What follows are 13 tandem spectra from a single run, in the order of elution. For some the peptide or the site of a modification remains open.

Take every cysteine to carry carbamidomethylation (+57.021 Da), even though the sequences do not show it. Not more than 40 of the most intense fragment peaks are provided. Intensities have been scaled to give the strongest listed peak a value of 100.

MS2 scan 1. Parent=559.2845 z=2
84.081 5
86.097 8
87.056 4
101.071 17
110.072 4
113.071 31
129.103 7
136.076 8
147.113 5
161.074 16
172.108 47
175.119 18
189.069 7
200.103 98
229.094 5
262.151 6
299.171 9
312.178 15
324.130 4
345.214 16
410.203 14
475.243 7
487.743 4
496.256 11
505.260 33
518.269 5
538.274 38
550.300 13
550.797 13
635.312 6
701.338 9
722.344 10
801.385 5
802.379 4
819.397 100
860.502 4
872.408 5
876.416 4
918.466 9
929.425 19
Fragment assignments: y1 +R 175.12 | y7 819.40 | y7 2+ 410.20 | y8 +V 918.47 | b3 +GAA 200.10 | b4 +V 299.17 | b9 872.41 | y7-H2O 801.39 | a2 101.07 | a3 172.11
Likeliest peptide: GAAVTSEQQAR (confidence 0.60); or something else (confidence 0.40)

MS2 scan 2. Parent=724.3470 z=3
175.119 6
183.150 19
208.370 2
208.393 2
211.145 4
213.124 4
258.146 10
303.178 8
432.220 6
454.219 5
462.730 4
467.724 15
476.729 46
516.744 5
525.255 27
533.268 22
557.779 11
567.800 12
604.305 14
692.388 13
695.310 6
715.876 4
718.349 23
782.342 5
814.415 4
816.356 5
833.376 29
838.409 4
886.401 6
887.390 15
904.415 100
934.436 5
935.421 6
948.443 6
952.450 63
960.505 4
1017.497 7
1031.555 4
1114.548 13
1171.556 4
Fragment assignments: none
Likeliest peptide: no peptide assigned

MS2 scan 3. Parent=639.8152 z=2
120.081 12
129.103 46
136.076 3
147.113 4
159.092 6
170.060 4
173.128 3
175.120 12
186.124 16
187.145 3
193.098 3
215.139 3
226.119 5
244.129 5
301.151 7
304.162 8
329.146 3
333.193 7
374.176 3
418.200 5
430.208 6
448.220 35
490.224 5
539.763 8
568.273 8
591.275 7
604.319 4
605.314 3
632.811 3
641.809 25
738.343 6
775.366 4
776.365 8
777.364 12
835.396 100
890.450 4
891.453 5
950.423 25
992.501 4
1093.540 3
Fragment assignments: none
Likeliest peptide: unidentified

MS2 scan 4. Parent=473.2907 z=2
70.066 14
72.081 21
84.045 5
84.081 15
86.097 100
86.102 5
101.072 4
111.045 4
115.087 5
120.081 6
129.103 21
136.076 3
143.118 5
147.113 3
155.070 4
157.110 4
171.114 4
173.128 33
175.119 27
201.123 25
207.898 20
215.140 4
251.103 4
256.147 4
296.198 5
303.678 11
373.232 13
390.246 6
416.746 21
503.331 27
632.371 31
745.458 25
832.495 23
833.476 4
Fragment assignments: y1 +R 175.12 | y3 +SK 390.25 | y4 +L 503.33 | y5 +E 632.37 | y6 +L 745.46 | y6 2+ 373.23 | y7 +S 832.50 | y7 2+ 416.75 | b2 +LS 201.12 | y1-H2O 157.11 | b3-H2O 296.20 | a2 173.13 | imm. E-H2O 84.05 | imm. K-NH3 84.08 | imm. L/I 86.10
Likeliest peptide: LSLELSKR (confidence 0.98)
Calculated monoisotopic mass: 944.5655 Da
Intensity explained: 71%
Bond coverage: 6 of 7
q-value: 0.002
Order not shown by the fragments: S6-K7

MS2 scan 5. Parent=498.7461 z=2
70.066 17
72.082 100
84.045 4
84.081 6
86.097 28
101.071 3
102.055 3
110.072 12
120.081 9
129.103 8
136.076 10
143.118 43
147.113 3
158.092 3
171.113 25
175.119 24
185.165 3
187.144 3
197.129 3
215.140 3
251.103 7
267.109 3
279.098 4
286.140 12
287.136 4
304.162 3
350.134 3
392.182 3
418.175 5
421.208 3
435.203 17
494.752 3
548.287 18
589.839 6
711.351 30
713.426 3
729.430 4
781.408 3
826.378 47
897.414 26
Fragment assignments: y1 +K 147.11 | y6 711.35 | y7 +D 826.38 | y8 +A 897.41 | b2 +VA 171.11 | b3 +D 286.14 | y1-H2O 129.10 | a2 143.12 | imm. V 72.08 | imm. K-NH3 84.08 | imm. F 120.08
Likeliest peptide: VADCFTGVK (confidence 0.60); or something else (confidence 0.40)

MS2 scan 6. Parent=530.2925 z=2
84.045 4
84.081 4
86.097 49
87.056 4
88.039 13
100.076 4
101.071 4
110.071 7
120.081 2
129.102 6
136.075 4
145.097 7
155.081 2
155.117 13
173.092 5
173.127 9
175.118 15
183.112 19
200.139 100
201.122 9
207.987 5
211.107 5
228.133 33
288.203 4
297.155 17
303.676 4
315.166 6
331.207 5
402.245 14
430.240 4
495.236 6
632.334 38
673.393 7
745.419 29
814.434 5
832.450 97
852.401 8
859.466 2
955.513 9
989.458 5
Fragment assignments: y1 +R 175.12 | y3 +GV 331.21 | y4 +A 402.25 | y6 +TE 632.33 | y7 +L 745.42 | y8 +S 832.45 | b2 +NL 228.13 | b3 +S 315.17 | y8-H2O 814.43 | b2-NH3 211.11 | b3-H2O 297.16 | a1 87.06 | a2 200.14 | int(LS-CO) 173.13 | int(LS-H2O) 183.11 | int(LS) 201.12 | imm. E-H2O 84.05 | imm. L/I 86.10
Likeliest peptide: NLSLTEAGVR (confidence 0.90)
Calculated monoisotopic mass: 1058.5720 Da
Intensity explained: 79%
Bond coverage: 6 of 9
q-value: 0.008
Order not shown by the fragments: N1-L2, T5-E6, G8-V9

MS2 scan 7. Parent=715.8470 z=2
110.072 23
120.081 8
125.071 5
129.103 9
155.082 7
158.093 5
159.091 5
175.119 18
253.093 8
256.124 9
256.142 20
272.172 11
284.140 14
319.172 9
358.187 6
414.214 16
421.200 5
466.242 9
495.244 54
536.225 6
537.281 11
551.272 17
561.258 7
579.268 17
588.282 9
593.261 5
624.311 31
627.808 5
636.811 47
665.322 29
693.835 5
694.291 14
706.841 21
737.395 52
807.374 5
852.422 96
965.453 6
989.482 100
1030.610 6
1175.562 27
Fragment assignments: none
Likeliest peptide: none found

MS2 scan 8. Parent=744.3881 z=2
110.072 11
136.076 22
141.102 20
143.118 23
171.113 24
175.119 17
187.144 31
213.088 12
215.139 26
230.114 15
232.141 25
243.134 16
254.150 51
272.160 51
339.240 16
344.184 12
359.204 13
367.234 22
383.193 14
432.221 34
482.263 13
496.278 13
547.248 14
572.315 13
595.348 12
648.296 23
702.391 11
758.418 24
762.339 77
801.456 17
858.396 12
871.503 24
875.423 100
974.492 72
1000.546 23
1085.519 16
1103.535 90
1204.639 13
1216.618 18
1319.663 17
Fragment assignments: y1 +R 175.12 | y2 +G 232.14 | y4 +AE 432.22 | y5 +D 547.25 | y6 +T 648.30 | y7 +N 762.34 | y8 +L 875.42 | y9 +V 974.49 | y10 +E 1103.54 | y11 +I 1216.62 | b2 +GL 171.11 | b3 +T 272.16 | y8-NH3 858.40 | y10-H2O 1085.52 | b3-H2O 254.15 | b4-H2O 367.23 | b5-H2O 496.28 | b6-H2O 595.35 | a2 143.12 | int(LT-CO) 187.14 | int(LT) 215.14 | int(IE) 243.13 | int(TIE) 344.18
Likeliest peptide: GLTIEVLNTDAEGR (confidence 0.99)
Calculated monoisotopic mass: 1486.7627 Da
Intensity explained: 74%
Bond coverage: 11 of 13
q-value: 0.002
Order not shown by the fragments: G1-L2, A11-E12

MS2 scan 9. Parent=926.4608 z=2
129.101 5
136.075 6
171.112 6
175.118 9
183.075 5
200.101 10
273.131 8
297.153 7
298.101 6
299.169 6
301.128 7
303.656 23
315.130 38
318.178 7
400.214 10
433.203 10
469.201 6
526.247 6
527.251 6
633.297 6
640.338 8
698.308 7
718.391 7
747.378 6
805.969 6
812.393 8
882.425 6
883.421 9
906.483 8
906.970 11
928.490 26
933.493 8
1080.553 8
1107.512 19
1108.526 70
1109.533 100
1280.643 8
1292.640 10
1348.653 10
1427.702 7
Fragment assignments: none
Likeliest peptide: no peptide assigned

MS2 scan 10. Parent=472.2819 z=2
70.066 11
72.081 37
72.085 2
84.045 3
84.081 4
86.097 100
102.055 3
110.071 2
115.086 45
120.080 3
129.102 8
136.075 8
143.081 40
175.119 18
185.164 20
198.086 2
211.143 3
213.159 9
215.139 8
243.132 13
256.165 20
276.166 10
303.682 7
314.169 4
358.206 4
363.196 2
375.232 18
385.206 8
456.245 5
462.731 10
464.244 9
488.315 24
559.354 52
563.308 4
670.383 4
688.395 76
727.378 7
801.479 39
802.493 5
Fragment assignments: y1 +R 175.12 | y5 559.35 | y6 +E 688.40 | y7 +I 801.48 | b2 +AA 143.08 | b3 +I 256.17 | b4 +E 385.21 | y6-H2O 670.38 | a2 115.09 | int(IE-CO) 215.14 | int(IE) 243.13 | int(AIE) 314.17 | imm. E-H2O 84.05 | imm. L/I 86.10 | imm. E 102.06
Likeliest peptide: AAIESLIAR (confidence 0.70); or something else (confidence 0.30)

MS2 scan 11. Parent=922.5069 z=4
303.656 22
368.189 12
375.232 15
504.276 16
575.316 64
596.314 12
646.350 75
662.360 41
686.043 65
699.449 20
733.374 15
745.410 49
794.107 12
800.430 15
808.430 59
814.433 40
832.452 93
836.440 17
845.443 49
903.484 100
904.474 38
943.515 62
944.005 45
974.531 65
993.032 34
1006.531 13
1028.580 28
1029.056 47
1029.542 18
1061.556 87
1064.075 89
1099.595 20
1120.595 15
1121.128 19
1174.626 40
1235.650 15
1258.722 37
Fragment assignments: none
Likeliest peptide: no peptide assigned

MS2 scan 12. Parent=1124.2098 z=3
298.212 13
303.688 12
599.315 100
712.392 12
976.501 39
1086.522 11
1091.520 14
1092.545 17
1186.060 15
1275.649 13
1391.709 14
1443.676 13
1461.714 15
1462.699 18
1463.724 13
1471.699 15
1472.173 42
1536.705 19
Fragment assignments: none
Likeliest peptide: no confident match

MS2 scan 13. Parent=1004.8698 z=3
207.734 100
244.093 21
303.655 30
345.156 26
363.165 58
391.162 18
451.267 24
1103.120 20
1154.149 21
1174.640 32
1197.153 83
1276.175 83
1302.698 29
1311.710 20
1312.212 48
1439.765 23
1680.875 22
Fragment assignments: none
Likeliest peptide: unassigned

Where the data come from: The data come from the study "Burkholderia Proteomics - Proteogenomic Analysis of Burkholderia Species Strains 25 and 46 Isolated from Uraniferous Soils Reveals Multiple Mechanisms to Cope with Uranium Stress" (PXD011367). The sample was taken from Burkholderia sp. H5.7(2011). The sample: strain: SRS-46; genome: SAMN08567954; material: cells; treatment: untreated (no uranium); dose: 0 µM uranium; time: 1 day; medium: 4 M medium with 0.04% yeast extract. The digest was prepared with trypsin. Note that the instrument was Q Exactive.